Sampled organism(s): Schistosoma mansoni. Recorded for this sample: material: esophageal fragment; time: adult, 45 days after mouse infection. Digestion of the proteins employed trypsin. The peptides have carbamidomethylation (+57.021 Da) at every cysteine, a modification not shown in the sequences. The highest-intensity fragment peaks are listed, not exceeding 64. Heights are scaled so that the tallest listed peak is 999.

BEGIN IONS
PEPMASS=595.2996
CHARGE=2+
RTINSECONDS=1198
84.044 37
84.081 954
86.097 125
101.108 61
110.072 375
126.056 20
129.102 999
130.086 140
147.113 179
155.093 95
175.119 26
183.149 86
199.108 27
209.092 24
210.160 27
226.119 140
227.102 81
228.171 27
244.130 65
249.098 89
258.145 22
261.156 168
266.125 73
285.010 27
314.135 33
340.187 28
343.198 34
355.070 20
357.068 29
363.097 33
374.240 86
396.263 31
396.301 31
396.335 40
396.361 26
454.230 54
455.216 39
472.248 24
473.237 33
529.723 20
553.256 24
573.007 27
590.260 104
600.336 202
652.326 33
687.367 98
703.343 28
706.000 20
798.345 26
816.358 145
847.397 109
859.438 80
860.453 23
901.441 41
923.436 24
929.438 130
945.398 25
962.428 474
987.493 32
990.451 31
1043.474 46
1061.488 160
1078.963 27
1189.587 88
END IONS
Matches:
#1 KVDCSPELNK (prob. 99%)
PTMs: only the fixed ones
Molecular formula: C49H84N14O18S
Monoisotopic mass: 1188.5809 Da
Error: +3.2 ppm
Intensity explained: 73%
Bond coverage: 8 of 9
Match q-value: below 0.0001
Taxon: Schistosoma mansoni
Observed mass: 1188.585 Da
Stretches of unproven order: P6-E7
Peak identities: imm. E-H2O (84.044), imm. K-NH3 (84.081), imm. L/I (86.097), a1 (101.108), y1-H2O (129.102), y1-NH3 (130.086), y1 (147.113), b2-H2O (210.160), b2 (228.171), y2-NH3 (244.130), y2 (261.156), int. SPE (314.135), int. PEL (340.187), b3 (343.198), int. DCS (363.097), y3 (374.240), int. PELN (454.230), b5 (590.260), y5 (600.336), y6 (687.367), b7-H2O (798.345), b7 (816.358), y7 (847.397), a8 (901.441), b8 (929.438), y8-NH3 (945.398), y8 (962.428), b9 (1043.474), y9 (1061.488), parent (1189.587)